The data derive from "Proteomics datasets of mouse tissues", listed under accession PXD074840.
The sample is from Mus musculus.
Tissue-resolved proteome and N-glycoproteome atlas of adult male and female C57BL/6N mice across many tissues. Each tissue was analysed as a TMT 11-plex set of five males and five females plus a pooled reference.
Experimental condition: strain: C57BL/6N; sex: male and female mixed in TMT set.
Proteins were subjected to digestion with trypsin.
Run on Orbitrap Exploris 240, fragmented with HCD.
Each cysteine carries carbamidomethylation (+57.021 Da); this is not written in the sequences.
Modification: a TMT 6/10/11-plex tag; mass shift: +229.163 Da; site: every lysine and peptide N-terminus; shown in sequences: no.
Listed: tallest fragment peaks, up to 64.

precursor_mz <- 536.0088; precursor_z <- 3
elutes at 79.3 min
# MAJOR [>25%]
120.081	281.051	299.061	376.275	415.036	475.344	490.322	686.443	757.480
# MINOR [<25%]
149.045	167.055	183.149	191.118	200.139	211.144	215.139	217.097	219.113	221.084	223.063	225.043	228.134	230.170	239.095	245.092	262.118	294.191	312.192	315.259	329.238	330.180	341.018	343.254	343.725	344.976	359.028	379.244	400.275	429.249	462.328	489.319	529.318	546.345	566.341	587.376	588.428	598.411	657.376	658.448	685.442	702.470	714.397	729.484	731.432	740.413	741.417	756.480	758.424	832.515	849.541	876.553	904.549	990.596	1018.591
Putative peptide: LFPVAFNLVK (prob. 99%)
Chemical formula: C74[13C]8H130N14[15N]2O16 | Cleavages seen: 9 of 9 | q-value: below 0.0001 | Protein match: SEC14-like protein 4 (Sec14l4, Q8R0F9) | Precursor neutral mass: 1605.005 Da | Order not shown by the fragments: none
Peak labels: imm F 120.081 | internal-AF-CO 191.118 | internal-NL-CO 200.139 | internal-AF 219.113 | internal-NL 228.134 | cleaved tag 230.170 | internal-FN 262.118 | a1 315.259 | b1 343.254 | y1 376.275 | a2 462.328 | y2 475.344 | b2 490.322 | b3 587.376 | y3 588.428 | a4 658.448 | y4-NH3 685.442 | b4 686.443 | y4 702.470 | a5 729.484 | b5 757.480 | y5-NH3 832.515 | y5 849.541 | a6 876.553 | b6 904.549 | a7 990.596 | b7 1018.591